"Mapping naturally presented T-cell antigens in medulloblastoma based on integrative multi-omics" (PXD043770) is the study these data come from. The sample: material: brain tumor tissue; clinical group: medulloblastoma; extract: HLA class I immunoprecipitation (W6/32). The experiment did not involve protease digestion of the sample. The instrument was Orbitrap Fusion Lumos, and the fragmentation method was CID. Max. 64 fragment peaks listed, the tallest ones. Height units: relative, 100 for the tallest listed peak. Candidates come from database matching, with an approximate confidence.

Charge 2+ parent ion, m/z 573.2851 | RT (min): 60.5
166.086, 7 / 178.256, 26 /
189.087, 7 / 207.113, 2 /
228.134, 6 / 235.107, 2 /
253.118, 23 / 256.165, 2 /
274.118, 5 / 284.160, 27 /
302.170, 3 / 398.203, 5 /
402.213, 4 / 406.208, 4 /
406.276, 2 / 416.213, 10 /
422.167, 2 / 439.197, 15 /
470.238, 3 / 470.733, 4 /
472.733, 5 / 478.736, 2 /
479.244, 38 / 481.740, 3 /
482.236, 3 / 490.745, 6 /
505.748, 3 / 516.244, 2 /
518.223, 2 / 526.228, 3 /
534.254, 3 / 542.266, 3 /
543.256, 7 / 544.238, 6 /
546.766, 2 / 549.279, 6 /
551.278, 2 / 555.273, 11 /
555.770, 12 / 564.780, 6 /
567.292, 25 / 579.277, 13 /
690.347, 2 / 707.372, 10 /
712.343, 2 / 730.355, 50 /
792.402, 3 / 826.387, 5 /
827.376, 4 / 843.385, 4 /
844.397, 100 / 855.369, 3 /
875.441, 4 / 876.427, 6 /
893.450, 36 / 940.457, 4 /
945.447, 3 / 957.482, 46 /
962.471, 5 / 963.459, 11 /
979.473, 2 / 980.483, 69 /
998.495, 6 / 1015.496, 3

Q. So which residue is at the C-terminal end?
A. That is phenylalanine (F).

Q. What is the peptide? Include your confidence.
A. STINYKWSF (99%)

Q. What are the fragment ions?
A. y1+ = 166.09, b2+ = 189.09, int(IN) = 228.13, y2-H2O+ = 235.11, y2+ = 253.12, int(WS) = 274.12, b3-H2O+ = 284.16, b3+ = 302.17, b4-H2O+ = 398.20, int(KWS) = 402.21, int(NYK) = 406.21, b4+ = 416.21, y3+ = 439.20, y7-H2O++ = 470.24, y7-NH3++ = 470.73, y7++ = 479.24, b8-H2O++ = 481.74, b8-NH3++ = 482.24, b8++ = 490.75, y4-H2O+ = 549.28, a5+ = 551.28, y4+ = 567.29, b5+ = 579.28, b6-NH3+ = 690.35, b6+ = 707.37, y5-H2O+ = 712.34, y5+ = 730.36, y6-H2O+ = 826.39, y6-NH3+ = 827.38, y6+ = 844.40, b7-H2O+ = 875.44, b7-NH3+ = 876.43, b7+ = 893.45, y7-NH3+ = 940.46, y7+ = 957.48, b8-H2O+ = 962.47, b8-NH3+ = 963.46, b8+ = 980.48

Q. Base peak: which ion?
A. m/z 844.397, ion y6+, the last 6 residues (NYKWSF), charge 1+.

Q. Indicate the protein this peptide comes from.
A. Transmembrane glycoprotein NMB (GPNMB, Q14956), residues 277 to 285.

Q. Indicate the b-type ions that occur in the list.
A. b2, b3, b4, b5, b6, b7 and b8.

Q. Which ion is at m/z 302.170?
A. What appears at m/z 302.170 is b3+, namely the first 3 residues (STI), charge 1+.